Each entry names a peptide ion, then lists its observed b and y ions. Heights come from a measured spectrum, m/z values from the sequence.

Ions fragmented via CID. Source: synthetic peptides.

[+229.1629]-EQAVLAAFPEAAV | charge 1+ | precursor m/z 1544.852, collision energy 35
486.26, 1 "y5"
487.27, 10 "b2"
558.31, 19 "b3"
657.38, 31 "b4"
770.46, 45 "b5"
841.50, 61 "b6"
912.54, 89 "b7"
1058.59, 2 "y11"
1059.60, 100 "b8"
1156.66, 1 "b9"
1285.70, 10 "b10"
1356.74, 16 "b11"
1427.77, 23 "b12"

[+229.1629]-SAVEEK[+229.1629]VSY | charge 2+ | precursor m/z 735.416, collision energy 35
317.20, 14 "b1"
388.24, 24 "b2"
487.31, 22 "b3"
551.83, 96 "b6^2"
601.36, 100 "b7^2"
616.35, 36 "b4"
644.88, 56 "b8^2"
725.44, 23 "y4"
745.39, 21 "b5"
854.48, 29 "y5"
983.52, 32 "y6"
1082.59, 20 "y7"
1102.65, 1 "b6"
1153.63, 19 "y8"

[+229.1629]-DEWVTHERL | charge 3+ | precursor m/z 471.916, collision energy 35
277.66, 31 "y4^2"
288.20, 8 "y2"
328.18, 52 "y5^2"
345.20, 20 "b1"
377.71, 12 "y6^2"
417.25, 32 "y3"
499.25, 5 "b6^2"
535.27, 11 "y8^2"
554.30, 60 "y4"
563.77, 9 "b7^2"
641.82, 3 "b8^2"
655.35, 100 "y5"
660.32, 80 "b3"
754.42, 8 "y6"
759.39, 46 "b4"
860.44, 9 "b5"

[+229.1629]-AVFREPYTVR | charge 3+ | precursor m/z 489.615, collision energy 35
175.12, 27 "y1"
188.12, 1 "y3^2"
269.65, 5 "y4^2"
274.19, 5 "y2"
301.21, 10 "b1"
318.18, 13 "y5^2"
352.23, 64 "b4^2"
375.24, 14 "y3"
400.28, 28 "b2"
416.75, 61 "b5^2"
460.75, 4 "y7^2"
465.27, 6 "b6^2"
534.29, 5 "y8^2"
538.30, 16 "y4"
546.81, 16 "b7^2"
547.34, 34 "b3"
583.82, 17 "y9^2"
597.33, 77 "b8^2"
635.35, 100 "y5"
646.86, 88 "b9^2"
703.45, 2 "b4"
764.39, 24 "y6"
1193.65, 3 "b8"

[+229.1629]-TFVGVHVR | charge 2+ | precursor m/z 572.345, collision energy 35
175.12, 18 "y1"
255.66, 1 "y4^2"
274.19, 5 "y2"
331.22, 18 "b1"
333.71, 1 "y6^2"
411.25, 8 "y3"
435.76, 100 "b6^2"
478.29, 23 "b2"
485.29, 28 "b7^2"
510.31, 5 "y4"
567.34, 10 "y5"
577.35, 8 "b3"
634.38, 24 "b4"
666.40, 21 "y6"
733.44, 77 "b5"
813.47, 40 "y7"
870.50, 44 "b6"
969.57, 30 "b7"

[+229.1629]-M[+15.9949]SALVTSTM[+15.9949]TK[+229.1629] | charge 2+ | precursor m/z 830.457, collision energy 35
747.43, 100 "b5"
812.44, 50 "y5"
913.49, 100 "y6"
1012.55, 50 "y7"

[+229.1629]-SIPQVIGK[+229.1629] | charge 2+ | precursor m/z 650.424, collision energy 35
317.20, 43 "b1"
376.28, 6 "y1"
430.29, 65 "b2"
433.30, 32 "y2"
435.78, 3 "y6^2"
492.33, 2 "y7^2"
546.38, 25 "y3"
655.40, 8 "b4"
754.47, 15 "b5"
773.51, 3 "y5"
867.55, 13 "b6"
870.56, 100 "y6"
924.57, 3 "b7"
983.65, 7 "y7"

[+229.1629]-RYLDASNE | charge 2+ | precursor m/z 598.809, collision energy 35
262.10, 3 "y2"
386.27, 3 "b1"
389.23, 100 "b4^2"
420.17, 1 "y4"
424.75, 5 "b5^2"
468.26, 9 "b6^2"
525.28, 19 "b7^2"
549.33, 2 "b2"
662.42, 4 "b3"
777.45, 11 "b4"
848.48, 4 "b5"
935.51, 4 "b6"
1049.56, 2 "b7"

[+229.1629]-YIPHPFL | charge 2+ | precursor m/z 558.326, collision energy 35
279.17, 7 "y2"
370.72, 19 "b4^2"
376.22, 48 "y3"
393.23, 1 "b1"
419.24, 9 "b5^2"
492.78, 32 "b6^2"
506.32, 16 "b2"
513.28, 1 "y4"
603.37, 3 "b3"
610.33, 3 "y5"
740.43, 100 "b4"

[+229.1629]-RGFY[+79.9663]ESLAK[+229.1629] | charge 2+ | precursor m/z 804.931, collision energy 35
376.28, 43 "y1"
386.27, 52 "b1"
443.29, 4 "b2"
447.31, 31 "y2"
525.24, 2 "b6^2"
560.40, 16 "y3"
590.36, 13 "b3"
617.30, 2 "b8^2"
647.43, 46 "y4"
776.47, 11 "y5"
833.39, 5 "b4"
962.43, 36 "b5"
1019.50, 10 "y6"
1049.47, 2 "b6"
1162.55, 15 "b7"
1166.57, 11 "y7"
1223.59, 100 "y8"
1233.59, 39 "b8"

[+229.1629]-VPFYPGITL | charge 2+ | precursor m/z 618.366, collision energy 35
233.15, 21 "y2"
329.24, 4 "b1"
500.31, 90 "y5"
573.36, 10 "b3"
663.37, 9 "y6"
736.42, 100 "b4"
890.50, 8 "b6"
907.49, 5 "y8"
1003.58, 54 "b7"